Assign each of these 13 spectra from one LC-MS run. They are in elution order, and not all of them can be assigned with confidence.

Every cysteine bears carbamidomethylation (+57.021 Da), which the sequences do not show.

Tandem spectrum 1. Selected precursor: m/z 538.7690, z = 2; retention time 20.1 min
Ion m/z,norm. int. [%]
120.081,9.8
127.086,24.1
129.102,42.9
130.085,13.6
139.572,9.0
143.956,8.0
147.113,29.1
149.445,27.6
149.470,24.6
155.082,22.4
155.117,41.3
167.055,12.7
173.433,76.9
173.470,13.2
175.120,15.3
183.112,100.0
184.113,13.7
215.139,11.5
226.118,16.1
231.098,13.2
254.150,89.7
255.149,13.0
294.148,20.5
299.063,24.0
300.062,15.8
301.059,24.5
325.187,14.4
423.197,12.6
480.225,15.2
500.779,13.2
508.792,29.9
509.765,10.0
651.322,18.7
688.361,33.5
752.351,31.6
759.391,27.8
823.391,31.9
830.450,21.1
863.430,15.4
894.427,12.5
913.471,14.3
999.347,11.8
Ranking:
- [+26.0157]-VGAATEVEM[+15.9949]K [90%]
Marked peaks: 183.112 = b2+, 254.150 = b3+, 129.102 = y1-H2O+, 155.117 = a2+, 823.391 = y7+, 752.351 = y6+, 147.113 = y1+, 759.391 = y7-CH4SO+, 294.148 = y2+, 325.187 = b4+, 130.085 = y1-NH3+, 423.197 = y3+, 894.427 = y8+

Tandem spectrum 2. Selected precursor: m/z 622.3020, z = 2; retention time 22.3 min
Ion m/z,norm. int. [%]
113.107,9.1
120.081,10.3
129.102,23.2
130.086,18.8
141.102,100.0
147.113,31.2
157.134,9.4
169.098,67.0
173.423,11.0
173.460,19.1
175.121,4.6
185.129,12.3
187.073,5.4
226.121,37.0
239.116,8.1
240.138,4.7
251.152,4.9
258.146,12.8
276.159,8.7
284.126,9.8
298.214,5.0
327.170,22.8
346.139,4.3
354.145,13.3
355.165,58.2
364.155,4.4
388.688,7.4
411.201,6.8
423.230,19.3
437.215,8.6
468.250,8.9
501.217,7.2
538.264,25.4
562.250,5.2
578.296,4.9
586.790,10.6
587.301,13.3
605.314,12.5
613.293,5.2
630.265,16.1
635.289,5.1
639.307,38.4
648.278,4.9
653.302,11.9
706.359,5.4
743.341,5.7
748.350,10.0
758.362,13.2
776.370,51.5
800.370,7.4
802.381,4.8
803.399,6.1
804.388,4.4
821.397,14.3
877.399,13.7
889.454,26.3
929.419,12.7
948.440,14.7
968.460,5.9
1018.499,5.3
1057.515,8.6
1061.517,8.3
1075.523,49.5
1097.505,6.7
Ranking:
- [+26.0157]-AAGEIHTDFEK [80%]
- another sequence or form [20%]
Marked peaks: 141.102 = a2+, 169.098 = b2+, 355.165 = b4+, 776.370 = y6+, 1075.523 = y9+, 639.307 = y5+, 226.121 = b3+, 147.113 = y1+, 889.454 = y7+, 538.264 = y9++, 129.102 = y1-H2O+, 327.170 = a4+, 423.230 = y3+, 130.086 = y1-NH3+, 821.397 = b8+, 587.301 = b6-H2O+, 354.145 = internal HTD, 758.362 = y6-H2O+, 258.146 = y2-H2O+, 605.314 = b6+, 120.081 = imm F, 468.250 = b5+, 276.159 = y2+, 1057.515 = y9-H2O+, 239.116 = internal HT, 388.688 = y6++, 501.217 = internal HTDF, 411.201 = b8++, 1097.505 = b10+, 968.460 = b9+, 187.073 = internal GE, 706.359 = b7+, 1018.499 = y8+, 251.152 = internal IH, 364.155 = internal TDF

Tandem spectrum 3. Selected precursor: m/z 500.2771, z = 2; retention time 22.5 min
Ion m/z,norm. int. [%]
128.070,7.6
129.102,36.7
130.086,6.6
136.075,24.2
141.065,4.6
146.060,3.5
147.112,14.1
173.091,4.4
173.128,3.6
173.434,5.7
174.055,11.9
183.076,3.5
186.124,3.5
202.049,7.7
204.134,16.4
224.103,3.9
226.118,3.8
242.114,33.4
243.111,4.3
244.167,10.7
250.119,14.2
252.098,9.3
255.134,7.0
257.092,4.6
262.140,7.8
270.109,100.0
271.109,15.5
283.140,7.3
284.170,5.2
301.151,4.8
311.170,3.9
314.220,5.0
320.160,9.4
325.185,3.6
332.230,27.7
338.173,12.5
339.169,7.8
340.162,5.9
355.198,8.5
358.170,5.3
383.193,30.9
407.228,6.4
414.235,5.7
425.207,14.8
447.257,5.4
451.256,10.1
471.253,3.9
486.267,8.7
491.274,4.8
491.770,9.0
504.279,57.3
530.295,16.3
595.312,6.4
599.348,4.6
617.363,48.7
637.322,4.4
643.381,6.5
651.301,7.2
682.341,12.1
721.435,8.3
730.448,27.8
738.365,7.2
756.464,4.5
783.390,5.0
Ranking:
- [+26.0157]-ENLLGDKGK [90%]
Marked peaks: 270.109 = b2+, 504.279 = y5+, 617.363 = y6+, 129.102 = y1-H2O+, 242.114 = a2+, 383.193 = b3+, 730.448 = y7+, 332.230 = y3+, 204.134 = y2+, 147.112 = y1+, 252.098 = b2-H2O+, 491.770 = precursor-NH3++, 486.267 = y5-H2O+, 355.198 = a3+, 128.070 = a1+, 651.301 = b6-NH3+, 130.086 = y1-NH3+, 414.235 = y8-NH3++, 447.257 = y4+, 314.220 = y3-H2O+, 491.274 = precursor-H2O++, 301.151 = internal GDK, 599.348 = y6-H2O+, 186.124 = y2-H2O+

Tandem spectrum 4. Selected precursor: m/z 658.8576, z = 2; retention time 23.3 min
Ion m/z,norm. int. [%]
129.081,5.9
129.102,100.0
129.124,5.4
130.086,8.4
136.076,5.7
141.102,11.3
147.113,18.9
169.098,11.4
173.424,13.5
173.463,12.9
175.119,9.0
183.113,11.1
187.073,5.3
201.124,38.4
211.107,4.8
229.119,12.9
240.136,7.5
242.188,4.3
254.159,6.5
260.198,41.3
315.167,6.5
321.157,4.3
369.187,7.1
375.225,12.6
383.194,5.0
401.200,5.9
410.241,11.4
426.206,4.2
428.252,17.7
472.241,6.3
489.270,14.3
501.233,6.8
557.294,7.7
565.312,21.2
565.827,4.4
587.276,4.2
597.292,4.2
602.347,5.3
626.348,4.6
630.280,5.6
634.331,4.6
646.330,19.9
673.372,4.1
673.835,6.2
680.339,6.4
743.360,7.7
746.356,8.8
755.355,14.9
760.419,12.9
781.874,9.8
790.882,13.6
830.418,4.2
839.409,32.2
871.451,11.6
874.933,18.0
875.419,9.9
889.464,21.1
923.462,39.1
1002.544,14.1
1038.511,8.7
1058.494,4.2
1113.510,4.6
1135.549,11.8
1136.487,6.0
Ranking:
- GEKLESAINN[+0.9840]LK [99%]
Marked peaks: 129.102 = y1-H2O+, 260.198 = y2+, 889.464 = y8+, 147.113 = y1+, 428.252 = b4+, 489.270 = y4+, 1002.544 = y9+, 760.419 = y7+, 375.225 = y3+, 871.451 = y8-H2O+, 410.241 = b4-H2O+, 130.086 = y1-NH3+, 557.294 = b5+, 315.167 = b3+, 472.241 = y4-NH3+, 602.347 = y5+, 187.073 = b2+, 565.827 = y10++, 242.188 = y2-H2O+

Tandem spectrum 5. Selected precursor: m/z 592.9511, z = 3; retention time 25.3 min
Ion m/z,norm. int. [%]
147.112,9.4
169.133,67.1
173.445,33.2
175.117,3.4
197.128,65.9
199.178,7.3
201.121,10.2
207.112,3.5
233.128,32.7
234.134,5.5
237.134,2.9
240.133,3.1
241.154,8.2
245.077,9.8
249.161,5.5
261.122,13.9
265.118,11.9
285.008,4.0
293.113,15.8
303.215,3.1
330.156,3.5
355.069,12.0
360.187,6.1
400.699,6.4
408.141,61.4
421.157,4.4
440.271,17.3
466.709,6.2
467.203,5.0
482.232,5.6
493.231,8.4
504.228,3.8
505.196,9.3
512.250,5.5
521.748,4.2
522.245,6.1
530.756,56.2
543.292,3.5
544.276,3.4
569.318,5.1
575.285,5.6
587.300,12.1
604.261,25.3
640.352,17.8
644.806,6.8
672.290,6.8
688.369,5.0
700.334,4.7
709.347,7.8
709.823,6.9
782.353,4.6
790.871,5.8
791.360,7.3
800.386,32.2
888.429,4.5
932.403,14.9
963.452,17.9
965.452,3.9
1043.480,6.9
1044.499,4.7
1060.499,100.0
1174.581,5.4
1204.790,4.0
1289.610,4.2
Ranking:
- [+26.0157]-VAYEDIPYCAEHRK [90%]
Marked peaks: 1060.499 = y8+, 169.133 = a2+, 197.128 = b2+, 408.141 = internal YED, 530.756 = y8++, 233.128 = internal PY-CO, 800.386 = y6+, 604.261 = b5+, 963.452 = y7+, 640.352 = y5+, 440.271 = y3+, 293.113 = internal YE, 261.122 = internal PY, 587.300 = y9++, 265.118 = internal YE-CO, 245.077 = internal ED, 147.112 = y1+, 1043.480 = y8-NH3+, 644.806 = y10++, 400.699 = y6++, 522.245 = y8-NH3++, 360.187 = b3+, 790.871 = y12++, 482.232 = y7++, 569.318 = y4+, 700.334 = y11-H2O++, 782.353 = y12-NH3++, 421.157 = internal PYC, 521.748 = y8-H2O++, 303.215 = y2+

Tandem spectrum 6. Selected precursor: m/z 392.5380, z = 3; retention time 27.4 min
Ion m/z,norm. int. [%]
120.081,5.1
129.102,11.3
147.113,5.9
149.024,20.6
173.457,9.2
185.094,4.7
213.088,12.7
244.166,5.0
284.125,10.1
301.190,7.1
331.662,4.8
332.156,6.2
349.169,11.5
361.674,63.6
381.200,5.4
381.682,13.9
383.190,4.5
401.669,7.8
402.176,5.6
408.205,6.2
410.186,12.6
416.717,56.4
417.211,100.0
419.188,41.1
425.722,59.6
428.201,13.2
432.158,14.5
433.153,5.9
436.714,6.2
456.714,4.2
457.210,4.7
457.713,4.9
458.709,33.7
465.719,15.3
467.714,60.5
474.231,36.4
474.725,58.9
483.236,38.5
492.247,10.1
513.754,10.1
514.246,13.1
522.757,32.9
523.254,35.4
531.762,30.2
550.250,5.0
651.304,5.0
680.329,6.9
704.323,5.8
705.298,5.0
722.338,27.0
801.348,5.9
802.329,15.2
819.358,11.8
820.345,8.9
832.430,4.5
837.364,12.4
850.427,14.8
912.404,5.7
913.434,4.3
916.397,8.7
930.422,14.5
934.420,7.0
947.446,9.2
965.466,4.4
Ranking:
- LPDAVIVEGPK with a calcium ion in place of two protons (+37.947 Da) (unlocalised) [90%]
Marked peaks: 417.211 = y8-NH3++, 425.722 = y8++, 474.725 = y9-NH3++, 416.717 = y8-H2O++, 483.236 = y9++, 474.231 = y9-H2O++, 523.254 = y10-NH3++, 522.757 = y10-H2O++, 531.762 = y10++, 850.427 = y8+, 213.088 = internal PD, 129.102 = y1-H2O+, 284.125 = y5++, 947.446 = y9-H2O+, 301.190 = y3+, 680.329 = y6+, 332.156 = y6-NH3++, 147.113 = y1+, 381.200 = y7-H2O++, 244.166 = y2+, 331.662 = y6-H2O++, 185.094 = internal PD-CO, 383.190 = internal PDAV, 832.430 = y8-H2O+, 965.466 = y9+

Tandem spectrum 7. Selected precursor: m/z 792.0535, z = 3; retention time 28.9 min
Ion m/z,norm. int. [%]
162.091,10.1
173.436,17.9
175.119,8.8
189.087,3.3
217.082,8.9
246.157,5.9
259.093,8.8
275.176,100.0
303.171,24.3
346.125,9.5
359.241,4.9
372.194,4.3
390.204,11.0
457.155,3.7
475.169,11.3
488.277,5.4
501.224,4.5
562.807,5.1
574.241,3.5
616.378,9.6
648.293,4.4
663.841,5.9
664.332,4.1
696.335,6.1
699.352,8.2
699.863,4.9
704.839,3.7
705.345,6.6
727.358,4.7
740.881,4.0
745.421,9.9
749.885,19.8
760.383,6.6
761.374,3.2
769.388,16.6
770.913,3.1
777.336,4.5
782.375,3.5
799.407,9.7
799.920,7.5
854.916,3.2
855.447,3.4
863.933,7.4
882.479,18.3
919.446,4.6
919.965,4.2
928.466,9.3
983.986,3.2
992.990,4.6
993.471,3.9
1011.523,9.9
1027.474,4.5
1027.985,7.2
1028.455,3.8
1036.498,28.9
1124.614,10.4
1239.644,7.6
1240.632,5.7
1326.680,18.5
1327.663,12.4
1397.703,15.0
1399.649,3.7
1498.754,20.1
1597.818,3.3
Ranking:
- [+26.0157]-YLSEEEVTASDLEHEKEIAR [85%]
- another sequence or form [15%]
Marked peaks: 275.176 = a2+, 1036.498 = y18++, 303.171 = b2+, 1498.754 = y13+, 749.885 = y13++, 1326.680 = y11+, 882.479 = y7+, 1397.703 = y12+, 475.169 = internal SEEE, 390.204 = b3+, 1124.614 = y9+, 162.091 = a1+, 1011.523 = y8+, 745.421 = y6+, 799.407 = y14++, 616.378 = y5+, 346.125 = internal SEE, 928.466 = y16++, 217.082 = internal SE, 259.093 = internal EE, 175.119 = y1+, 699.352 = y12++, 1239.644 = y10+, 863.933 = y15++, 1027.985 = y18-NH3++, 663.841 = y11++, 246.157 = y2+, 488.277 = y4+, 562.807 = y9++, 359.241 = y3+, 919.446 = y16-H2O++, 992.990 = y17++, 777.336 = b6+, 1027.474 = y18-H2O++, 648.293 = b5+, 372.194 = b3-H2O+, 740.881 = y13-H2O++, 189.087 = internal SE-CO, 1597.818 = y14+, 983.986 = y17-H2O++, 854.916 = y15-H2O++

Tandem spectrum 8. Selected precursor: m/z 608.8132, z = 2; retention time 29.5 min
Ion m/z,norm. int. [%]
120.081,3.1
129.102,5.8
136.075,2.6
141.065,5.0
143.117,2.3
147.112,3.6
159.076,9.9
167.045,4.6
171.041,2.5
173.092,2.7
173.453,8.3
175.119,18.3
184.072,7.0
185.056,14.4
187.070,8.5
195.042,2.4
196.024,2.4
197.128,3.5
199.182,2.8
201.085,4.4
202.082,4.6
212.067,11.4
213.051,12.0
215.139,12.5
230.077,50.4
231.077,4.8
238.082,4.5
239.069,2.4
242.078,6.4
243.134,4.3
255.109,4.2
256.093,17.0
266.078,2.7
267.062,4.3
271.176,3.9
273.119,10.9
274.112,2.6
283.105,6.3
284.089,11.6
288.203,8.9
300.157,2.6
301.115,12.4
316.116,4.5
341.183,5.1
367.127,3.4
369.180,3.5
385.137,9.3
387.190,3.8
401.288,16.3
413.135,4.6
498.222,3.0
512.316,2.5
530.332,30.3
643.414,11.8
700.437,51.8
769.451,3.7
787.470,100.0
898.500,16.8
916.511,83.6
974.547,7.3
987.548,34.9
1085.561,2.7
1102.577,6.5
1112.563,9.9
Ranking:
- NN[+0.9840]AESGIELLR [85%]
- N[+0.9840]NAESGIELLR [15%]
The site of the modification is ambiguous.
Marked peaks (best match): 787.470 = y7+, 916.511 = y8+, 700.437 = y6+, 230.077 = b2+, 987.548 = y9+, 530.332 = y4+, 175.119 = y1+, 898.500 = y8-H2O+, 401.288 = y3+, 215.139 = internal IE-CO, 301.115 = b3+, 213.051 = b2-NH3+, 643.414 = y5+, 284.089 = b3-NH3+, 212.067 = b2-H2O+, 273.119 = a3+, 159.076 = internal N[+0.9840]A-CO, 288.203 = y2+, 187.070 = internal N[+0.9840]A, 1102.577 = y10+, 283.105 = b3-H2O+, 413.135 = b4-NH3+, 202.082 = a2+, 316.116 = internal N[+0.9840]AE, 201.085 = internal AE, 243.134 = internal IE, 271.176 = y2-NH3+, 387.190 = internal ESGI, 769.451 = y7-H2O+, 173.092 = internal AE-CO, 300.157 = internal GIE, 512.316 = y4-H2O+

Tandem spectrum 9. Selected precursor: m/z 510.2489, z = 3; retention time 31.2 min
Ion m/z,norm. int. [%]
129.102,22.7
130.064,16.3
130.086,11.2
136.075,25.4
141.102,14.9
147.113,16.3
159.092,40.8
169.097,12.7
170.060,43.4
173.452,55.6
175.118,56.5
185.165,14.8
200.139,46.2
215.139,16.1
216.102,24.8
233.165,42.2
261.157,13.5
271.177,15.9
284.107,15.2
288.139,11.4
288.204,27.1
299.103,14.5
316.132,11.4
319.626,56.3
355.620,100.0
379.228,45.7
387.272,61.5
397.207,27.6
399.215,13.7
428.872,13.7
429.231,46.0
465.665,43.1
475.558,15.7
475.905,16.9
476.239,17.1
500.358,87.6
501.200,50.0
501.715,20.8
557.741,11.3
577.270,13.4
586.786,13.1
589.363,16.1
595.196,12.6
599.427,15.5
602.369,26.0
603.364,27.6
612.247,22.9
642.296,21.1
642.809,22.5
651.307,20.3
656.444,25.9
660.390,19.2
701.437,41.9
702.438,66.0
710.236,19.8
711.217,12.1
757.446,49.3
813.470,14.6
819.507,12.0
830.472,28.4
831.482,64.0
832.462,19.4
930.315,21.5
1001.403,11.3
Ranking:
- NIEAEDYGVIVIR, carrying a calcium ion in place of two protons (+37.947 Da) at an undetermined site [90%]
Marked peaks: 500.358 = y4+, 387.272 = y3+, 175.118 = y1+, 200.139 = a2+, 288.204 = y2+, 656.444 = y6+, 136.075 = imm Y, 930.315 = b8+, 642.296 = y11-H2O++, 651.307 = y11++, 710.236 = b6+, 271.177 = y2-NH3+, 599.427 = y5+, 586.786 = y10++, 595.196 = b5+, 819.507 = y7+

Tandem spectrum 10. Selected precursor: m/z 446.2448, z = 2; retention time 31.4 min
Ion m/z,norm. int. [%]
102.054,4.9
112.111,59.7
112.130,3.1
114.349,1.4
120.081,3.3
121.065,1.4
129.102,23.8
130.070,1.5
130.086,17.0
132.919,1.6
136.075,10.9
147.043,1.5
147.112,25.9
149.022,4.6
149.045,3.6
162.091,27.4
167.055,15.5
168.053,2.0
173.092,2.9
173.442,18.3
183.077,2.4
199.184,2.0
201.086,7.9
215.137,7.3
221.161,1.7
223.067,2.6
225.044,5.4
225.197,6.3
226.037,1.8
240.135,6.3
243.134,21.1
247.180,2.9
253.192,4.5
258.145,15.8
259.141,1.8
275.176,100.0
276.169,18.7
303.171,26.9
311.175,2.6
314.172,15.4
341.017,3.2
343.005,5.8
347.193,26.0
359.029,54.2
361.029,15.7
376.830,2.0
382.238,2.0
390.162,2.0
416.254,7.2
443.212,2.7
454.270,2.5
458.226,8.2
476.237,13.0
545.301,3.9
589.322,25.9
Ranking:
- [+26.0157]-YLLEAEK [85%]
- another sequence or form [15%]
Marked peaks: 275.176 = a2+, 162.091 = a1+, 303.171 = b2+, 347.193 = y3+, 147.112 = y1+, 589.322 = y5+, 129.102 = y1-H2O+, 243.134 = internal LE, 130.086 = y1-NH3+, 258.145 = y2-H2O+, 314.172 = internal LEA, 476.237 = y4+, 136.075 = imm Y, 458.226 = y4-H2O+, 201.086 = internal EA, 416.254 = b3+, 102.054 = imm E, 545.301 = b4+, 173.092 = internal EA-CO, 443.212 = internal LEAE, 183.077 = internal EA-H2O

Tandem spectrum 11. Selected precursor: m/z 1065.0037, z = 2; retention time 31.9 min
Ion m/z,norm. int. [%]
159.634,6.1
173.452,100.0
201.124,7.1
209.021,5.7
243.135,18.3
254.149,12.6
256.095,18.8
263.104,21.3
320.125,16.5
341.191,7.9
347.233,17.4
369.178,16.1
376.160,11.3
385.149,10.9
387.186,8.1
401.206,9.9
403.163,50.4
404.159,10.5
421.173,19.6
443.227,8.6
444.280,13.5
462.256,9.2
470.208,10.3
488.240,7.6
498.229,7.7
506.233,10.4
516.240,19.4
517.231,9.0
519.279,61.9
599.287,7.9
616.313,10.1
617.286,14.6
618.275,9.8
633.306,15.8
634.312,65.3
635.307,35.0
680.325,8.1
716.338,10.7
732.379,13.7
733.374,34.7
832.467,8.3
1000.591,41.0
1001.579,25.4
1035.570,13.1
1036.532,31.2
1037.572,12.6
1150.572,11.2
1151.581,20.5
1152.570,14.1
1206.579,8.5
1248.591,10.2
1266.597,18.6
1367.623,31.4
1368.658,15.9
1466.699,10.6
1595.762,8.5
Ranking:
- FDGTIEVTDDGFVVN[+0.9840]GDSIK [99%]
Marked peaks: 634.312 = y6+, 519.279 = y5+, 403.163 = b4-H2O+, 733.374 = y7+, 1367.623 = y13+, 1036.532 = y10+, 263.104 = b2+, 421.173 = b4+, 516.240 = b5-H2O+, 1266.597 = y12+, 243.135 = internal IE, 347.233 = y3+, 320.125 = b3+, 617.286 = y6-NH3+, 716.338 = y7-NH3+, 1466.699 = y14+, 1248.591 = y12-H2O+, 401.206 = internal GTIE, 462.256 = y4+, 1595.762 = y15+, 387.186 = internal DGTI, 201.124 = internal VT

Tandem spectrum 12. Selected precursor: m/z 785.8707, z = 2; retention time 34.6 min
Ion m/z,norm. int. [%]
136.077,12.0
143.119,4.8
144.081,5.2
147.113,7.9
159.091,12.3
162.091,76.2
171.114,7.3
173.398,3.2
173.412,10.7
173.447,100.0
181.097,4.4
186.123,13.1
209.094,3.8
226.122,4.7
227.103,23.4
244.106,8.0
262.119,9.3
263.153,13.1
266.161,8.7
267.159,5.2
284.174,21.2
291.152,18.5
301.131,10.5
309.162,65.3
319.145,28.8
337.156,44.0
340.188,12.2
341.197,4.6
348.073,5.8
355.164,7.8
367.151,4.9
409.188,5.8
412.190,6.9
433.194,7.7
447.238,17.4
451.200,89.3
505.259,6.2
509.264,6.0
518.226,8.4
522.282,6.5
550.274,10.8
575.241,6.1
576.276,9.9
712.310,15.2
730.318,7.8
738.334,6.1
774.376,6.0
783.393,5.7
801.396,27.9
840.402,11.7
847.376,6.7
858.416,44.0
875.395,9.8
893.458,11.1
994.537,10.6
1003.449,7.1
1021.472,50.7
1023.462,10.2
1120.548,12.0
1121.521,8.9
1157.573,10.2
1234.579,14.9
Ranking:
- [+42.0106]-FFNVYGPQEYHK [80%]
- another sequence or form [20%]
Marked peaks: 451.200 = b3+, 162.091 = a1+, 309.162 = a2+, 1021.472 = y8+, 337.156 = b2+, 858.416 = y7+, 319.145 = b2-H2O+, 801.396 = y6+, 284.174 = y2+, 447.238 = y3+, 1234.579 = y10+, 136.077 = imm Y, 1120.548 = y9+, 840.402 = y7-H2O+, 550.274 = b4+, 301.131 = internal YH, 576.276 = y4+, 262.119 = internal FN, 266.161 = y2-H2O+, 518.226 = internal PQEY, 147.113 = y1+, 355.164 = internal PQE, 433.194 = b3-H2O+, 783.393 = y6-H2O+, 226.122 = internal PQ

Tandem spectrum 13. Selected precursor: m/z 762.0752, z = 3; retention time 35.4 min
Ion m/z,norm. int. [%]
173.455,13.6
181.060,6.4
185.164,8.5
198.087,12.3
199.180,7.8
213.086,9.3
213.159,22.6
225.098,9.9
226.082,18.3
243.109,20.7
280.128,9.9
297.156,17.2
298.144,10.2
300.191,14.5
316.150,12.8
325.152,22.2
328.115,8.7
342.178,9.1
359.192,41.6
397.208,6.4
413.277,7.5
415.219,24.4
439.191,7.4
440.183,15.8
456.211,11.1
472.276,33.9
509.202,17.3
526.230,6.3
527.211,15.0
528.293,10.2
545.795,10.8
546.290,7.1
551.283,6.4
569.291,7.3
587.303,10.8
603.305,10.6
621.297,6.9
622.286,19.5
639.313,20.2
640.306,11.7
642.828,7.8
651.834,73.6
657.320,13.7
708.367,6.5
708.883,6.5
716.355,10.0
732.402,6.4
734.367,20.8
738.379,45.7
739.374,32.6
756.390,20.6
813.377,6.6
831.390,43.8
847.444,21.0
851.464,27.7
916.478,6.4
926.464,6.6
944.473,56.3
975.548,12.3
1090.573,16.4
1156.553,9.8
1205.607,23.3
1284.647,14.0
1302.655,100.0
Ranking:
- QNVDSLVIIPN[+0.9840]DKLFDLPDK [99%]
Marked peaks: 1302.655 = y11+, 651.834 = y11++, 738.379 = b7-H2O+, 359.192 = y3+, 472.276 = y4+, 739.374 = b7-NH3+, 851.464 = b8-H2O+, 415.219 = y7-H2O++, 1205.607 = y10+, 213.159 = internal LV, 325.152 = b3-NH3+, 847.444 = y7+, 734.367 = y6+, 243.109 = b2+, 756.390 = b7+, 639.313 = b6-H2O+, 226.082 = b2-NH3+, 1090.573 = y9+, 440.183 = b4-NH3+, 527.211 = b5-NH3+, 300.191 = internal SLV, 1284.647 = y11-H2O+, 657.320 = b6+, 316.150 = internal DSL, 975.548 = y8+, 456.211 = internal PN[+0.9840]DK, 587.303 = y5+, 545.795 = y9++, 603.305 = y10++, 716.355 = y6-H2O+, 225.098 = b2-H2O+, 213.086 = internal PN[+0.9840], 342.178 = b3+, 328.115 = internal PN[+0.9840]D, 185.164 = internal LV-CO, 642.828 = y11-H2O++, 413.277 = internal SLVI, 439.191 = b4-H2O+, 569.291 = y5-H2O+, 708.367 = y12++, 526.230 = b5-H2O+

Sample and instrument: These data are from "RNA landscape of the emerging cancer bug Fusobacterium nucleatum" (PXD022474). Species sampled: Fusobacterium nucleatum subsp. nucleatum ATCC 23726. Sample details: strain: ATCC 23726. The proteins had been digested by trypsin. Spectra were recorded on Orbitrap Fusion using HCD fragmentation.